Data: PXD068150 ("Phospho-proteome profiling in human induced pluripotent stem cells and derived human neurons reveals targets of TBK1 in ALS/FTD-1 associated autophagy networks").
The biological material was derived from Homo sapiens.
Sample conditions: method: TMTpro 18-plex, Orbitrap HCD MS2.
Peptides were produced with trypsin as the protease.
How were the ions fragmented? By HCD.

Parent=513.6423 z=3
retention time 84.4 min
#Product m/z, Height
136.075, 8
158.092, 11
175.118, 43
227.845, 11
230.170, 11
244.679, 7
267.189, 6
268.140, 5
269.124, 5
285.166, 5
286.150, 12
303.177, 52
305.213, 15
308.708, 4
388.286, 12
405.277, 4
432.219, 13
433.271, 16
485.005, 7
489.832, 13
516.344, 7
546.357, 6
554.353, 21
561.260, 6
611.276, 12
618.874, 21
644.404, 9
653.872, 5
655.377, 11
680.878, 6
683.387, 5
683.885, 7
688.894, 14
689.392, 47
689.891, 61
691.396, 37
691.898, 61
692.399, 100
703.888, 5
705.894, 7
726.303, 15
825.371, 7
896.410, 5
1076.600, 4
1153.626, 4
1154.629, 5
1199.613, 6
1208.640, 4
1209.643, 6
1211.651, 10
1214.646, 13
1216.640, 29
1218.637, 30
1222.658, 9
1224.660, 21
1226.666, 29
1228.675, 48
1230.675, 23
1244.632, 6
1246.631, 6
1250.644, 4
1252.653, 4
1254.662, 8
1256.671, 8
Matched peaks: 175.118 = y1 +R, 303.177 = y2 +Q, 432.219 = y3 +E, 561.260 = y4 +E, 433.271 = b2 +[TMTpro]-GA, 546.357 = b3 +L, 489.832 = b4++ +K[TMTpro], 554.353 = b5++ +E, 618.874 = b6++ +E, 158.092 = y1-NH3, 285.166 = y2-H2O, 286.150 = y2-NH3, 405.277 = a2, 691.396 = int. K[TMTpro]EE, 305.213 = whole tag
Match: [TMTpro]-GALK[TMTpro]EEQR
Conf.: 98%
Close rivals: none found
Modifications: a TMTpro tag on the N-terminus and a TMTpro tag on K4; Chemical formula: C54[13C]14H117N15[15N]4O20; Calculated monoisotopic mass: 1537.9073 Da; Share of listed intensity explained: 27%; From protein: U2 snRNP-associated SURP motif-containing protein (U2SURP, O15042); Residues: 532-539; Species: Homo sapiens; Order taken from the database: G1-A2